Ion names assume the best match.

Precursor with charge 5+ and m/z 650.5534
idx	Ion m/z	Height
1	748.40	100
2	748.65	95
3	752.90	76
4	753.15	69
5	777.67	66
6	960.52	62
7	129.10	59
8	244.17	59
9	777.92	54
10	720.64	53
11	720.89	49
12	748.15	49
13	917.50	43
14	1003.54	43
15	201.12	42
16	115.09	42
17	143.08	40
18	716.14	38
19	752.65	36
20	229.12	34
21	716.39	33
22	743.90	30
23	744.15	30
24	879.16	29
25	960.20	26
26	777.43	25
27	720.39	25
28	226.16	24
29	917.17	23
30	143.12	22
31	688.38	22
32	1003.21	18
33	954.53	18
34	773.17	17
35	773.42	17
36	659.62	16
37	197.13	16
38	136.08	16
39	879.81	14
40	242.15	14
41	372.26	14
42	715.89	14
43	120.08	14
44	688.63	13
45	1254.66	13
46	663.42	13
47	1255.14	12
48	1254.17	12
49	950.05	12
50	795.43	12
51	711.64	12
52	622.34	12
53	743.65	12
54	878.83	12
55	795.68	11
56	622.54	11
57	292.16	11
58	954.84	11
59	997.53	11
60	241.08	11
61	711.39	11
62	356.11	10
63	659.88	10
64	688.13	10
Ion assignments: y2+ +PK 244.17; y3+ +K 372.26; y5+ +YK 663.42; y21+++ 878.83; y22+++ +D 917.17; y24+++ +EE 1003.21; b2+ +AA 143.08; b3+ +V 242.15; y1-H2O+ 129.10; y2-H2O+ 226.16; a2+ 115.09; Imm-F 120.08; Imm-Y 136.08; y21+++ isotope 879.16; y22+++ isotope 917.50; y24+++ isotope 1003.54
Top candidate: AAVEEDAYSRMKLVLRWYLSGFYKKPK
Confidence: 0.90
Modified residues: none | Calculated monoisotopic mass: 3247.7216 Da | Protein match: Oxysterol-binding protein-related protein 5 (OSBPL5, Q9H0X9) | Position in protein: 416-442 | Precursor neutral mass: 3247.731 Da

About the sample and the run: The sample originates from Homo sapiens. Proteolysis: trypsin. Fragmentation = HCD.